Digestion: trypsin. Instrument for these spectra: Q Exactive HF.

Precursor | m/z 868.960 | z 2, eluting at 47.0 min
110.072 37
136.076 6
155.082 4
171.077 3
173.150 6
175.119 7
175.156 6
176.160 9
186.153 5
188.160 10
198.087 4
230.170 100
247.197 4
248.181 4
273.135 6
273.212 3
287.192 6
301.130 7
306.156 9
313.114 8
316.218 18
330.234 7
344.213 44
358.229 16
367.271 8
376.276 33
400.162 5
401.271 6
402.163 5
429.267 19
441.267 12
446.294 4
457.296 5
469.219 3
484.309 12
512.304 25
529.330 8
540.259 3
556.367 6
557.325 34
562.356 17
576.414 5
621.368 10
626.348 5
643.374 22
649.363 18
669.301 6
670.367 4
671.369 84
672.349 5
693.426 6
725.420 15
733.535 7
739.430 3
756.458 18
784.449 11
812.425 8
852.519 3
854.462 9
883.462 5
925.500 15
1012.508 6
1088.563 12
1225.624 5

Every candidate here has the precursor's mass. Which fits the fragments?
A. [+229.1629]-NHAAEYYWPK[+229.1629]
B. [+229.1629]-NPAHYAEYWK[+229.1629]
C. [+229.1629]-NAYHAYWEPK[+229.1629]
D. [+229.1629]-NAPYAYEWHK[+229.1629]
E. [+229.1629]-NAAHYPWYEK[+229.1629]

Option B. Matched b and y ions stand at 2 for A, 14 for B, 2 for C, 4 for D and 4 for E.

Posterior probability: 90%
Peak assignments:
- 110.072: Imm-H
- 136.076: Imm-Y
- 230.170: intact tag
- 306.156: internal-PAH
- 316.218: a1
- 344.213: b1
- 376.276: y1
- 441.267: b2
- 469.219: internal-PAHY
- 484.309: a3
- 512.304: b3
- 540.259: internal-PAHYA
- 562.356: y2
- 621.368: a4
- 649.363: b4
- 669.301: internal-PAHYAE
- 725.420: y3
- 812.425: b5
- 854.462: y4
- 883.462: b6
- 925.500: y5
- 1012.508: b7
- 1088.563: y6
- 1225.624: y7